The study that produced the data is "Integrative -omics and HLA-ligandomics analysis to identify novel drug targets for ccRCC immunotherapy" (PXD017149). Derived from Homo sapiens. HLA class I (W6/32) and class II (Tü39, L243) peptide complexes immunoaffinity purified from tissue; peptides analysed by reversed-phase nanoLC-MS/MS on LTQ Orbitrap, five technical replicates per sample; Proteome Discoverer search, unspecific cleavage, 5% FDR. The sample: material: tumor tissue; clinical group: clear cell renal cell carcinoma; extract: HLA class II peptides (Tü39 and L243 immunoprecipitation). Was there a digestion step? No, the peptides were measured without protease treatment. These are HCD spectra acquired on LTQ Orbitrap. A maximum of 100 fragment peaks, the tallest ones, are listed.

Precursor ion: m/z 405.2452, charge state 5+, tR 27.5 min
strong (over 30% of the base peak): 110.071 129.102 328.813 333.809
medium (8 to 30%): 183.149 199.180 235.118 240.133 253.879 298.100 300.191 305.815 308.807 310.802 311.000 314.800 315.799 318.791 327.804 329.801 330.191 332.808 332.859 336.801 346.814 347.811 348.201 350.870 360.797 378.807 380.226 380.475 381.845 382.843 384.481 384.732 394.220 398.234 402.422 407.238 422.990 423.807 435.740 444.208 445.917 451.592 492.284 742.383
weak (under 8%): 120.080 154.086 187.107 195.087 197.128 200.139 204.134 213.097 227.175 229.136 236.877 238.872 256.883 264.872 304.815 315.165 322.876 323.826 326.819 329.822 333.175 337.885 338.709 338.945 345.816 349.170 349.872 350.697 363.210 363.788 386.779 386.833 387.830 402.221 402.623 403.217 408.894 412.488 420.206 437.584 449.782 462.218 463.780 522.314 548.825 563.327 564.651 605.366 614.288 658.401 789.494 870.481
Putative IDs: {"HPLHSKIIIIKKGHAKDS": "99%"}
Modifications: none; Intensity explained: 19%; Bond coverage: 11 of 17; From protein: Insulin-like growth factor-binding protein 3 (IGFBP3, P17936); Residues: 166-183; Residues whose order the peaks leave open: H1-P2, H4-K6, G13-H14, K16-S18
Fragment ions: H immonium 110.071, b2 235.118, b3-H2O 330.191, b3 348.201, y3 349.170, b6^2 350.697, b7-H2O^2 398.234, b7^2 407.238, y4 420.206, y8^2 435.740, b8^2 463.780, y9^2 492.284, y10^2 548.825, y11^2 605.366, y6 614.288, y7 742.383, y8 870.481